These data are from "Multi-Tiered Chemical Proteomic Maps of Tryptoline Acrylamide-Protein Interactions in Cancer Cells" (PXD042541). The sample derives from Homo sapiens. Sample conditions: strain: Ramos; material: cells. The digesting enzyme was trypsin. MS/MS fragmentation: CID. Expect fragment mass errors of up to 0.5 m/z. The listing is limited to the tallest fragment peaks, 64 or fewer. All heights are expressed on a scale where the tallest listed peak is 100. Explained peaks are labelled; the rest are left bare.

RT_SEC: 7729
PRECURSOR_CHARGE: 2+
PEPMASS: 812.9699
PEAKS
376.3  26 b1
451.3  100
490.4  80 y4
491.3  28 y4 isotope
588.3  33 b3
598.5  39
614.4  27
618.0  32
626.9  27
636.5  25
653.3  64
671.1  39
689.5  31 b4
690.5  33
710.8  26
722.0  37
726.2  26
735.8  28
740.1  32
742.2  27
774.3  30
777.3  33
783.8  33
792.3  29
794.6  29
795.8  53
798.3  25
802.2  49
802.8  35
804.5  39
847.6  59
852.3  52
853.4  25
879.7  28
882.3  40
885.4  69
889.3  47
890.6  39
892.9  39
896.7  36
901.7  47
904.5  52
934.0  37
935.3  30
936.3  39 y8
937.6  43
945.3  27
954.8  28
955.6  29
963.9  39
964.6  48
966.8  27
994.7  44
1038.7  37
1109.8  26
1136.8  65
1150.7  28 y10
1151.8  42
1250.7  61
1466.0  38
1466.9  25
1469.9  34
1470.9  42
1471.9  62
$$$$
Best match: (+304.21)-AVLTFALDSVER
Match confidence: medium
Neutral mass: 1623.925 Da